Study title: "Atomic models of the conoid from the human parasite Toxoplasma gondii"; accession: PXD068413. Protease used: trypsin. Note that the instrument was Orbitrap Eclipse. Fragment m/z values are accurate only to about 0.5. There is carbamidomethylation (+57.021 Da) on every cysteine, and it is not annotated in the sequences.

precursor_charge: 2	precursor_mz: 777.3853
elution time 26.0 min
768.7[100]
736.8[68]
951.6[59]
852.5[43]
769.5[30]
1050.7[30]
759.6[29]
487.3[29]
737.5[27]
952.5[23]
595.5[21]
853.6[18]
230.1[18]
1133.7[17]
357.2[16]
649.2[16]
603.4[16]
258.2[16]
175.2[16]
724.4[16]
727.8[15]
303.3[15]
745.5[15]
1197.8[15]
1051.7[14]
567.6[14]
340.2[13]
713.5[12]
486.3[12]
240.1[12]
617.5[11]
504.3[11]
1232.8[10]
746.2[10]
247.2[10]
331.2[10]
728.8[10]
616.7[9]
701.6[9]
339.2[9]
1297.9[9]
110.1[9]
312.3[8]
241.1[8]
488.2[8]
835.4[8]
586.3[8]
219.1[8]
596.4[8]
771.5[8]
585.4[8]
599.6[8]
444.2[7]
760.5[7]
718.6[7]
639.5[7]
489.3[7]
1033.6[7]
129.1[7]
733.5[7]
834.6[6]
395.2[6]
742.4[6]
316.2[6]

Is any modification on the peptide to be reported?
Yes, specifically oxidation on M4.

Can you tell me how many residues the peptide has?
Peptide length = 12 residues.

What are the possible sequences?
1. QEVM[Oxidation]VVQEYEKR (confidence 99%)

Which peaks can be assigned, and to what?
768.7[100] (precursor-18^2+)
736.8[68] (?)
951.6[59] (y7)
852.5[43] (y6)
769.5[30] (?)
1050.7[30] (y8)
759.6[29] (?)
487.3[29] (b4-17)
737.5[27] (?)
952.5[23] (y7 isotope)
595.5[21] (y4)
853.6[18] (y6 isotope)
230.1[18] (a2)
1133.7[17] (?)
357.2[16] (b3)
649.2[16] (y10^2+)
603.4[16] (b5)
258.2[16] (b2)
175.2[16] (y1)
724.4[16] (y5)
727.8[15] (?)
303.3[15] (y2)
745.5[15] (?)
1197.8[15] (y9)
1051.7[14] (y8 isotope)
567.6[14] (?)
340.2[13] (b3-17)
713.5[12] (y11^2+)
486.3[12] (b4-18)
240.1[12] (b2-18)
617.5[11] (?)
504.3[11] (b4)
1232.8[10] (?)
746.2[10] (?)
247.2[10] (?)
331.2[10] (?)
728.8[10] (?)
616.7[9] (?)
701.6[9] (?)
339.2[9] (b3-18)
1297.9[9] (?)
110.1[9] (?)
312.3[8] (?)
241.1[8] (?)
488.2[8] (b4-17 isotope)
835.4[8] (y6-17)
586.3[8] (b5-17)
219.1[8] (?)
596.4[8] (y4 isotope)
771.5[8] (?)
585.4[8] (b5-18)
599.6[8] (y9^2+)
444.2[7] (?)
760.5[7] (?)
718.6[7] (?)
639.5[7] (?)
489.3[7] (?)
1033.6[7] (y8-17)
129.1[7] (?)
733.5[7] (?)
834.6[6] (y6-18)
395.2[6] (?)
742.4[6] (?)
316.2[6] (?)

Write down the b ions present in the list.
b2, b3, b4 and b5.

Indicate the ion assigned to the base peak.
It is precursor-18^2+ at m/z 768.7: the whole peptide after loss of water.

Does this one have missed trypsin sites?
1; cleavage was missed after K11.